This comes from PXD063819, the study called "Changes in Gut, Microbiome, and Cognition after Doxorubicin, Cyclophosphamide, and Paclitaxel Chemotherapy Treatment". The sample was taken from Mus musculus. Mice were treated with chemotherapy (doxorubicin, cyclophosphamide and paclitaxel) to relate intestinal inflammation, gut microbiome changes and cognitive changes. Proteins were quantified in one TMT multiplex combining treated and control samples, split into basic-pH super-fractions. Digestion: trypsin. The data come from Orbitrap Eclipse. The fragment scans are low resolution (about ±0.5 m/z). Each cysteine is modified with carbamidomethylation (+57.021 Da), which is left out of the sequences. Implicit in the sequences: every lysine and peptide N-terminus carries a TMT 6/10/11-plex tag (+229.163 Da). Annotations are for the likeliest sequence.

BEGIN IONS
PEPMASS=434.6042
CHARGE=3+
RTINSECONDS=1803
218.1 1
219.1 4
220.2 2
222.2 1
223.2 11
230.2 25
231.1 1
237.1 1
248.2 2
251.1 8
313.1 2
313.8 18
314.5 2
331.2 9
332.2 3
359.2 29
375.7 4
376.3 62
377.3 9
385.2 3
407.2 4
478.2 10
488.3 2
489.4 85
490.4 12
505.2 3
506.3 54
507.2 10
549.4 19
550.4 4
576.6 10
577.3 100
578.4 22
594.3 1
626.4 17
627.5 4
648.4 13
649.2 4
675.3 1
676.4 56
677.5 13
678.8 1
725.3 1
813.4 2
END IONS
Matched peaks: 376.3 -> y1 +K, 489.4 -> y2 +L, 626.4 -> y3 +H, 313.8 -> y3²⁺, 359.2 -> b1 +E, 506.3 -> b2 +F, 577.3 -> b3 +A, 676.4 -> b4 +V, 813.4 -> b5 +H, 407.2 -> b5²⁺, 488.3 -> b2-H2O, 331.2 -> a1, 478.2 -> a2, 549.4 -> a3, 377.3 -> y1 13C, 490.4 -> y2 13C, 507.2 -> b2 13C, 578.4 -> b3 13C, 627.5 -> y3 13C, 677.5 -> b4 13C
Possible sequences:
  EFAVHLK (0.99)
Chemical formula: C56[13C]8H102N12[15N]2O14; Share of listed intensity explained: 83%; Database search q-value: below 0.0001; Source protein: Mucin-2 (Muc2, Q80Z19); Observed mass: 1300.791 Da; Residues whose order the peaks leave open: none